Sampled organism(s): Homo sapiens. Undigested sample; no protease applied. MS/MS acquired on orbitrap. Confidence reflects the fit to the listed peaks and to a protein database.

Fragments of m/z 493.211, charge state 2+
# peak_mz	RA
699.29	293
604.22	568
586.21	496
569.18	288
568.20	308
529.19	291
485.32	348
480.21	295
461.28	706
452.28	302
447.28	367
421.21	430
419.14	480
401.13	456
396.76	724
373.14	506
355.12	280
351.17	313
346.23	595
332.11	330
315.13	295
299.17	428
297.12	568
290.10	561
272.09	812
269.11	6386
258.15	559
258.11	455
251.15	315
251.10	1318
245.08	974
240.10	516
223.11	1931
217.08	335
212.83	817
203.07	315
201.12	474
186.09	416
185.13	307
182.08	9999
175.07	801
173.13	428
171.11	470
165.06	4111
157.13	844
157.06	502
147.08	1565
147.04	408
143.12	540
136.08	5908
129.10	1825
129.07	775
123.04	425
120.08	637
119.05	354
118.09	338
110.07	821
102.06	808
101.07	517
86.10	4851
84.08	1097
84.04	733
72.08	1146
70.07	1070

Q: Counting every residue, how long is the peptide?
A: It has 9 residues.

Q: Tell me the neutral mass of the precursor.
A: By the relation M = (m/z − 1.00728) × 2, M is 984.407 Da.

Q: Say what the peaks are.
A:
mz,ion
182.08,y1
269.11,y2
136.08,Y immonium
86.10,L/I immonium
147.08,a2
251.10,y2-H2O
245.08,DE internal
272.09,b3-H2O
102.06,E immonium
175.07,b2
84.04,E-H2O immonium
297.12,EQG-H2O internal
604.22,b6
290.10,b3
258.15,GLS internal
143.12,GL-CO internal
101.07,Q immonium
240.10,EQ-H2O internal
373.14,DEQ internal
157.06,b2-H2O
586.21,b6-H2O
419.14,b4
201.12,LS internal
171.11,GL internal
401.13,b4-H2O
258.11,EQ internal
421.21,y4-H2O
173.13,LS-CO internal
299.17,QGL internal
186.09,QG internal
217.08,DE-CO internal
332.11,SDE internal
203.07,SD internal
315.13,EQG internal
699.29,b7-H2O
529.19,b5-H2O
355.12,DEQ-H2O internal

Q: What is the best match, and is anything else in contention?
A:
1. SSDEQGLSY [high, 99%]

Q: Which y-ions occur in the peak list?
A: y1 and y2.

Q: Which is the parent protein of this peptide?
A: Interleukin-1 receptor accessory protein (IL1RAP, Q9NPH3), residues 556 to 564.